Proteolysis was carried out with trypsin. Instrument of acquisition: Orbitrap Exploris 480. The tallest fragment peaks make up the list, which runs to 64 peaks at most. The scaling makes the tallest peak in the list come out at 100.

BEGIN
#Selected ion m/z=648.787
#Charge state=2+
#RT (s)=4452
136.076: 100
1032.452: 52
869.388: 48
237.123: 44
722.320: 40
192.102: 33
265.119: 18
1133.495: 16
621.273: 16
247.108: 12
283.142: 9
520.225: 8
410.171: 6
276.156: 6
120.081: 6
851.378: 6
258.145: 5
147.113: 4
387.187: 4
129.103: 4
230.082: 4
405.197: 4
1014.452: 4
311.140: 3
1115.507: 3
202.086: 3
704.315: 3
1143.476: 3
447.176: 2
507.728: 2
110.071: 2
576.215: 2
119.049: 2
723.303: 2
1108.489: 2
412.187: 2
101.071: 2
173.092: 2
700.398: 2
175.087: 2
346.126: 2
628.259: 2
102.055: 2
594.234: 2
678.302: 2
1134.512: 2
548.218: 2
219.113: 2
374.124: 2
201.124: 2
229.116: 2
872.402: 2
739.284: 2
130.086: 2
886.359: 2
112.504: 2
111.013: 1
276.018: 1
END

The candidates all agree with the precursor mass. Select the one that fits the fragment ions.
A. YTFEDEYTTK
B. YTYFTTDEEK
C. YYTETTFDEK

Pick B, YTYFTTDEEK.

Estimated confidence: 0.99
Fragment assignments: imm(Y) 136.076 | y(8) 1032.452 | y(7) 869.388 | a(2) 237.123 | y(6) 722.320 | b(2) 265.119 | y(9) 1133.495 | y(5) 621.273 | b(2)-18 247.108 | y(4) 520.225 | b(3)-18 410.171 | y(2) 276.156 | imm(F) 120.081 | y(7)-18 851.378 | y(2)-18 258.145 | y(1) 147.113 | y(3)-18 387.187 | y(1)-18 129.103 | y(3) 405.197 | y(5)^2 311.140 | y(6)-18 704.315 | y(8)-18^2 507.728 | internal TYF 412.187 | internal TDE 346.126 | imm(E) 102.055 | y(1)-17 130.086